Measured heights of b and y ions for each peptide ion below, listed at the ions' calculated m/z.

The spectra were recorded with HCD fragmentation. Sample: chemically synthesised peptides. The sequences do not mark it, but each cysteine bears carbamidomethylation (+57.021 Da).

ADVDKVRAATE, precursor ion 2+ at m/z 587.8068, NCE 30
148.06(15%) (y1)
187.07(22%) (b2)
249.11(30%) (y2)
286.14(13%) (b3)
387.73(18%) (y7++)
401.17(18%) (b4)
445.24(20%) (y8++)
463.76(17%) (b9++)
494.77(100%) (y9++)
514.28(27%) (b10++)
547.28(37%) (y5)
552.29(48%) (y10++)
628.33(12%) (b6)
646.35(51%) (y6)
774.45(40%) (y7)
889.47(63%) (y8)
926.51(24%) (b9)
988.54(14%) (y9)

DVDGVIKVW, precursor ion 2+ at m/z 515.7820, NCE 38
205.10(100%) (y1)
215.10(50%) (b2)
304.17(23%) (y2)
330.13(8%) (b3)
387.15(23%) (b4)
432.26(35%) (y3)
486.22(15%) (b5)
545.34(23%) (y4)
701.43(8%) (y6)
727.40(4%) (b7)
816.46(8%) (y7)
826.47(8%) (b8)

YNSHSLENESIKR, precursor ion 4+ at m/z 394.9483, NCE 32
175.12(49%) (y1)
208.65(4%) (y3++)
251.61(2%) (b4++)
252.17(28%) (y4++)
278.11(3%) (b2)
303.21(50%) (y2)
316.69(8%) (y5++)
373.71(16%) (y6++)
404.88(26%) (y10+++)
416.30(45%) (y3)
433.89(14%) (y11+++)
438.23(15%) (y7++)
471.91(12%) (y12+++)
494.77(10%) (y8++)
503.33(100%) (y4)
538.29(28%) (y9++)
606.82(12%) (y10++)
632.37(31%) (y5)
746.42(31%) (y6)
831.36(1%) (b7)
875.46(23%) (y7)
988.54(5%) (y8)
1075.57(8%) (y9)

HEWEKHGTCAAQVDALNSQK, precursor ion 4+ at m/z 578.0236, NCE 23
147.11(3%) (y1)
267.11(3%) (b2)
295.17(3%) (y5++)
330.69(4%) (y6++)
362.20(5%) (y3)
388.20(7%) (y7++)
412.85(6%) (b10+++)
436.52(11%) (b11+++)
437.74(10%) (y8++)
476.25(34%) (y4)
479.21(61%) (b12+++)
501.76(4%) (y9++)
503.23(4%) (b8++)
512.23(12%) (b13+++)
550.58(45%) (b14+++)
574.25(17%) (b15+++)
582.23(1%) (b4)
583.25(3%) (b9++)
589.33(28%) (y5)
618.76(13%) (b10++)
654.28(56%) (b11++)
660.37(34%) (y6)
678.97(1%) (b18+++)
710.33(3%) (b5)
718.31(100%) (b12++)
767.85(17%) (b13++)
775.39(70%) (y7)
825.36(17%) (b14++)
860.88(17%) (b15++)
874.46(29%) (y8)
917.42(1%) (b16++)
1002.52(4%) (y9)

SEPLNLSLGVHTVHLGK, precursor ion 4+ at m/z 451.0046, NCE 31
147.11(30%) (y1)
159.11(1%) (y3++)
204.13(58%) (y2)
217.08(91%) (b2)
264.49(2%) (y7+++)
314.13(9%) (b3)
316.52(6%) (y9+++)
317.22(37%) (y3)
354.21(5%) (y10+++)
383.22(5%) (y11+++)
396.23(71%) (y7++)
427.22(9%) (b4)
445.76(10%) (y8++)
454.28(31%) (y4)
474.27(100%) (y9++)
528.98(46%) (y15+++)
530.82(87%) (y10++)
541.26(25%) (b5)
553.35(18%) (y5)
574.33(96%) (y11++)
630.87(29%) (y12++)
654.39(47%) (y6)
687.90(59%) (y13++)
741.38(2%) (b7)
744.44(42%) (y14++)
791.45(44%) (y7)
857.49(5%) (y16++)
890.52(5%) (y8)
947.54(29%) (y9)
1060.63(8%) (y10)
1147.66(13%) (y11)

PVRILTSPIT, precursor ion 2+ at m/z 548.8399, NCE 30
120.07(33%) (y1)
197.13(3%) (b2)
330.20(26%) (y3)
340.73(4%) (b6++)
353.23(5%) (b3)
384.24(26%) (b7++)
417.23(5%) (y4)
432.77(69%) (b8++)
466.31(4%) (b4)
489.31(7%) (b9++)
579.40(10%) (b5)
680.45(14%) (b6)
767.48(100%) (b7)
900.55(3%) (y8)
977.61(20%) (b9)

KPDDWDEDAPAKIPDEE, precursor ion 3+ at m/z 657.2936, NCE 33
148.06(48%) (y1)
226.15(10%) (b2)
277.10(7%) (y2)
321.65(2%) (b5++)
341.18(7%) (b3)
379.16(5%) (b6++)
392.13(3%) (y3)
443.68(7%) (b7++)
449.73(100%) (y8++)
456.21(15%) (b4)
485.25(2%) (y9++)
489.18(74%) (y4)
501.20(9%) (b8++)
536.71(3%) (b9++)
585.24(2%) (b10++)
602.27(12%) (y5)
642.29(16%) (b5)
684.81(2%) (b12++)
730.36(10%) (y6)
741.35(9%) (b13++)
757.32(37%) (b6)
801.40(17%) (y7)
847.39(2%) (b15++)
886.36(19%) (b7)
898.45(50%) (y8)
969.49(2%) (y9)
1001.38(61%) (b8)
1072.42(36%) (b9)
1084.52(1%) (y10)
1240.51(8%) (b11)
1368.61(2%) (b12)